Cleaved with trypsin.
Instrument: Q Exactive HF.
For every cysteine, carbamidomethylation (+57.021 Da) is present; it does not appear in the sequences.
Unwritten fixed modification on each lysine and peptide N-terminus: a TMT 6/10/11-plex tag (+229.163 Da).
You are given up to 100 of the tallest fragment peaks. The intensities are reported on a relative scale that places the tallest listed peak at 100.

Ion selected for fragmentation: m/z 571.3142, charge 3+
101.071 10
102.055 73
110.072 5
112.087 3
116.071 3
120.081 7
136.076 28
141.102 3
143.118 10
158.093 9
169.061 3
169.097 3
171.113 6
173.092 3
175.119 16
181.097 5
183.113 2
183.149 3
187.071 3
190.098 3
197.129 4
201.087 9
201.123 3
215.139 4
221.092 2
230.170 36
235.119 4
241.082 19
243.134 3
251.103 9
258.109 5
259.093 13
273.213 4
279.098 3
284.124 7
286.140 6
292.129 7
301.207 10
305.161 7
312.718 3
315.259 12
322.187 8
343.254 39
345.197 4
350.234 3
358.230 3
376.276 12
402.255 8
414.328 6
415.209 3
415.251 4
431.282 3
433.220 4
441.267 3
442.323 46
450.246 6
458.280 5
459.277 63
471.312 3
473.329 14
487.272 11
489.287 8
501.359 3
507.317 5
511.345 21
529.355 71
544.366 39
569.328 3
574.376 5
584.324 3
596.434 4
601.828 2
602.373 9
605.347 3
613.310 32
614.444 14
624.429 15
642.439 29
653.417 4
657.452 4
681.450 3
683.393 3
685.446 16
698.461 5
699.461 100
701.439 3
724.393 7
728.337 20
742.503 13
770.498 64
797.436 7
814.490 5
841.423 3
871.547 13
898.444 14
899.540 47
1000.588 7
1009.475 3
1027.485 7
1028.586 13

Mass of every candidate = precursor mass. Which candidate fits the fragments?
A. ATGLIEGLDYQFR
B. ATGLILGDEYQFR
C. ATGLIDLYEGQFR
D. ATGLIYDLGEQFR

Option A.

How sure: secure
Peak assignments: 102.055 is immonium E, 459.277 is b_3, 230.170 is tag ion, 613.310 is y_4, 136.076 is immonium Y, 728.337 is y_5, 685.446 is b_5, 175.119 is y_1, 898.444 is y_7, 301.207 is b_1, 101.071 is immonium Q, 158.093 is y_1-NH3, 402.255 is b_2, 322.187 is y_2, 305.161 is y_2-NH3, 1027.485 is y_8, 120.081 is immonium F, 450.246 is y_3, 286.140 is internal GLD, 814.490 is b_6, 273.213 is a_1, 657.452 is a_5, 433.220 is y_3-NH3, 431.282 is a_3, 441.267 is b_3-H2O, 1009.475 is y_8-H2O, 841.423 is y_6, 112.087 is immonium R-NH3